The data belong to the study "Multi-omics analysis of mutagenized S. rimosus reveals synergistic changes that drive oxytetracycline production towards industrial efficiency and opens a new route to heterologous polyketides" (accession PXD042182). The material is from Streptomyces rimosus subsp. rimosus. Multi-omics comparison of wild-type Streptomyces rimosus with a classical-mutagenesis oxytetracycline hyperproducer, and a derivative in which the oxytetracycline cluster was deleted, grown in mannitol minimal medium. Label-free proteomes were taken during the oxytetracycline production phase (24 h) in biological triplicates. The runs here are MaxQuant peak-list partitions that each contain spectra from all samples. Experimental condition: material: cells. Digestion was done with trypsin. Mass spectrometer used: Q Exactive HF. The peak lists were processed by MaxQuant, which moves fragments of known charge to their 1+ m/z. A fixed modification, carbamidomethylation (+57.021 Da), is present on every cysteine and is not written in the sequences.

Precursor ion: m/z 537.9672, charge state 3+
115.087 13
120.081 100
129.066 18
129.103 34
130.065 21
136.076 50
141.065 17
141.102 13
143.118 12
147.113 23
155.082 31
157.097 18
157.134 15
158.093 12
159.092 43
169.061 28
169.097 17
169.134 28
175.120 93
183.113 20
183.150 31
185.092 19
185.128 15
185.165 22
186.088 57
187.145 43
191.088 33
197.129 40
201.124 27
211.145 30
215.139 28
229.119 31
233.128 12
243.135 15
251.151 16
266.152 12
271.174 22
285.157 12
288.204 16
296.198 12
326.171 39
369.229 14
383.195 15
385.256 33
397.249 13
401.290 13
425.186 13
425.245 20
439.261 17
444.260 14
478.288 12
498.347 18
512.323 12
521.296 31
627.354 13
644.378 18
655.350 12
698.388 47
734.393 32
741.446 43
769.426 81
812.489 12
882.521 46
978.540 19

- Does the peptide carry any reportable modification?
  None.

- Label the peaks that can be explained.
  175.120: y(1) +R
288.204: y(2) +L
385.256: y(3) +P
498.347: y(4) +L
741.446: y(6) +GW
812.489: y(7) +A
215.139: b(2) +TL
158.093: y(1)-NH3
271.174: y(2)-NH3
197.129: b(2)-H2O
296.198: b(3)-H2O
187.145: a(2)
159.092: imm. W

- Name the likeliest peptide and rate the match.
  #1 TLVDATQAAGWLPLR: firm, 99%

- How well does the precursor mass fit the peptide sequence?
  The theoretical m/z is 537.9666, which gives an error of +1.1 ppm.

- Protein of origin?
  Isopenicillin N epimerase (cefD, A0ABY3Z8V6), residues 179 to 193.